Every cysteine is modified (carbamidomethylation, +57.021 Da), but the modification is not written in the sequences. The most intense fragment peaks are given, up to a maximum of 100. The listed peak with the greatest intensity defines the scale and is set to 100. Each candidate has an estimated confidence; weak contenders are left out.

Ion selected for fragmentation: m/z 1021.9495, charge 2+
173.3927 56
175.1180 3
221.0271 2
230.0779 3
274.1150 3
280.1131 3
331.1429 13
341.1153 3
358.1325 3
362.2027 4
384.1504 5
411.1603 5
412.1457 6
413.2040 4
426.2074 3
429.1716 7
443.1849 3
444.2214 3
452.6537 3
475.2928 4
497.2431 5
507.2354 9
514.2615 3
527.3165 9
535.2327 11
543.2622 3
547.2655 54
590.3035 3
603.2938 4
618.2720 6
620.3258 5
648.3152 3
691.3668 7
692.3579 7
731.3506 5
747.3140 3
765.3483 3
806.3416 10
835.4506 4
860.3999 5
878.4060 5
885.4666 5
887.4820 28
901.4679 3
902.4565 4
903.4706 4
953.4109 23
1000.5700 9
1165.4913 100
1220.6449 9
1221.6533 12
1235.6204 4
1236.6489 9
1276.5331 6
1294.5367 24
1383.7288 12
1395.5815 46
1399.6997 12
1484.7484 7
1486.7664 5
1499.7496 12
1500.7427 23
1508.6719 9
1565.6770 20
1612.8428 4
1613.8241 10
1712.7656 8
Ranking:
1. IGCFGLTEPDFGSDPSGMR	near certain
Mods: only the fixed ones
Elemental formula: C87H131N23O30S2
Intensity explained: 51%
Bonds covered: 10 of 18
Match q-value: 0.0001
Source protein: Acyl-CoA dehydrogenase (mmgC4, A0A0D8FS98)
Position in protein: 133-151
Assigned peaks:
* 175.1180 = y1+
* 331.1429 = b3+
* 507.2354 = a5+
* 535.2327 = b5+
* 547.2655 = y5+
* 620.3258 = a6+
* 648.3152 = b6+
* 731.3506 = b7-H2O+
* 806.3416 = y8+
* 860.3999 = b8-H2O+
* 878.4060 = b8+
* 953.4109 = y9+
* 1165.4913 = y11+
* 1276.5331 = y12-H2O+
* 1294.5367 = y12+
* 1395.5815 = y13+
* 1508.6719 = y14+
* 1565.6770 = y15+
* 1712.7656 = y16+

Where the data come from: This sample is of Ferrimicrobium acidiphilum DSM 19497 origin. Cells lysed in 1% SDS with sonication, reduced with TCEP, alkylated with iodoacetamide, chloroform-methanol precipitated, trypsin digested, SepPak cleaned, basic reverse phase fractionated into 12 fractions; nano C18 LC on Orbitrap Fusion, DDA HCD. Recorded for this sample: run type: fraction series; strain: DSM 19497; material: cells; fraction: basic reverse phase fraction 10. For digestion, trypsin was used. The instrument in this experiment was Orbitrap Fusion; ions were fragmented by HCD.